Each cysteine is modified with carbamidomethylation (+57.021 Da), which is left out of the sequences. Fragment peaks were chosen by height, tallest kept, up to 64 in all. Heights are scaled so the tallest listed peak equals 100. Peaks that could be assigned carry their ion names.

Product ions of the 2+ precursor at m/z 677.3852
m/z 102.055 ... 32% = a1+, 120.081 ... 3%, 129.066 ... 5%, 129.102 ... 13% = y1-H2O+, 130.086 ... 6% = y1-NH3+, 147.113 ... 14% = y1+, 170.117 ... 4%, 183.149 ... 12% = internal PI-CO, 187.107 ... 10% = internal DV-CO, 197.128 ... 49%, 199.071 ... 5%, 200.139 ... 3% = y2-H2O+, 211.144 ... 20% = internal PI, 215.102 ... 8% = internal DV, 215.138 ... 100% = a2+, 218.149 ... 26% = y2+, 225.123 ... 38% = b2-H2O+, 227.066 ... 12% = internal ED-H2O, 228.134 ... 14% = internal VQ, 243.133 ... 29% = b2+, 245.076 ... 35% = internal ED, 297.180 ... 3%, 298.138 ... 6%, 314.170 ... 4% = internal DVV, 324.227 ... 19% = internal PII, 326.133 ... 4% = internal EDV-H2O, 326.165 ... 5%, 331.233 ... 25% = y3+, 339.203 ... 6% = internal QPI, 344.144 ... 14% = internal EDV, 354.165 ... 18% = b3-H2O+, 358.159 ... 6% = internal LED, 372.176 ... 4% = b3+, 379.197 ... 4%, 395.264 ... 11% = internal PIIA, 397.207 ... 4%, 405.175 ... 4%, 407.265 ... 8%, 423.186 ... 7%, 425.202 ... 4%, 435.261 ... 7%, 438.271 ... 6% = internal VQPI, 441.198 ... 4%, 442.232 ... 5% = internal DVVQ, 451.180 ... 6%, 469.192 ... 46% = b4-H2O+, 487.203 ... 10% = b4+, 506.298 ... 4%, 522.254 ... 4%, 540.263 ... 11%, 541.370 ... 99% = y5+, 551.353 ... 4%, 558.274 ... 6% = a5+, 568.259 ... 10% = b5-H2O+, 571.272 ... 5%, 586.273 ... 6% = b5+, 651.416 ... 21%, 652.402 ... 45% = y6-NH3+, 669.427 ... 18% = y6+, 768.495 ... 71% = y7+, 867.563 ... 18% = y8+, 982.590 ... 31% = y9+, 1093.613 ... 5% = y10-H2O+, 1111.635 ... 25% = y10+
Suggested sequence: ELEDVVQPIIAK
How sure: very high, 99%
Mass error: +0.5 ppm
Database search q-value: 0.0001
Organism: Aedes aegypti
Observed mass: 1352.756 Da
Order not fixed by the main ion series: E1-L2, P8-I9

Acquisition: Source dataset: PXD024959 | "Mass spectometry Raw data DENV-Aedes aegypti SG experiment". Species listed for the study: Aedes aegypti and Dengue virus. Protein digestion was performed with trypsin.